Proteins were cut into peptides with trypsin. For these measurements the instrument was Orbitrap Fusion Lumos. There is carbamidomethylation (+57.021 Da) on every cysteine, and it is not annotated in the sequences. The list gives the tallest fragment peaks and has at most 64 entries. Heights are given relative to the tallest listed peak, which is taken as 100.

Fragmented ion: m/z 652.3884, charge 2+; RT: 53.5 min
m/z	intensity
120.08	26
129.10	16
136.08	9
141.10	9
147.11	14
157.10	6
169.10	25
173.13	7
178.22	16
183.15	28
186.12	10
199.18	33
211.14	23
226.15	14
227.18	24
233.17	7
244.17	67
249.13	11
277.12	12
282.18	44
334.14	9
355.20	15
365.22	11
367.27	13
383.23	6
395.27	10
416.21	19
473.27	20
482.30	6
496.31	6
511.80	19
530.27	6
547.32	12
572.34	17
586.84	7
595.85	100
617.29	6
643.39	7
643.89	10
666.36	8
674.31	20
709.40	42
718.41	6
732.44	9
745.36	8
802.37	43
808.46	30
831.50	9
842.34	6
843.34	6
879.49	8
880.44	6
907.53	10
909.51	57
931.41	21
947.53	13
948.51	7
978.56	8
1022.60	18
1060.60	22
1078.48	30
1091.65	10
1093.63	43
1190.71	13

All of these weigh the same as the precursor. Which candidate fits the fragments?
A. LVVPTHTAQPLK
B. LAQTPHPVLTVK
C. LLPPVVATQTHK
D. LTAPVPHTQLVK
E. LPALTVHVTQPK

E, namely LPALTVHVTQPK. Matched fragment ions of the b and y series: 4 for A, 3 for B, 4 for C, 6 for D and 20 for E.

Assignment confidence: 99%
Fragment annotation: 147.11 y1 | 244.17 y2 | 473.27 y4 | 572.34 y5 | 709.40 y6 | 355.20 y6^2 | 808.46 y7 | 909.51 y8 | 1022.60 y9 | 511.80 y9^2 | 1093.63 y10 | 547.32 y10^2 | 595.85 y11^2 | 211.14 b2 | 282.18 b3 | 395.27 b4 | 496.31 b5 | 732.44 b7 | 831.50 b8 | 1060.60 b10 | 129.10 y1-H2O | 226.15 y2-H2O | 586.84 y11-H2O^2 | 183.15 a2 | 367.27 a4 | 643.39 parent-H2O^2 | 141.10 int PA-CO | 169.10 int PA | 383.23 int PALT | 482.30 int PALTV | 643.89 parent-H2O^2 M+1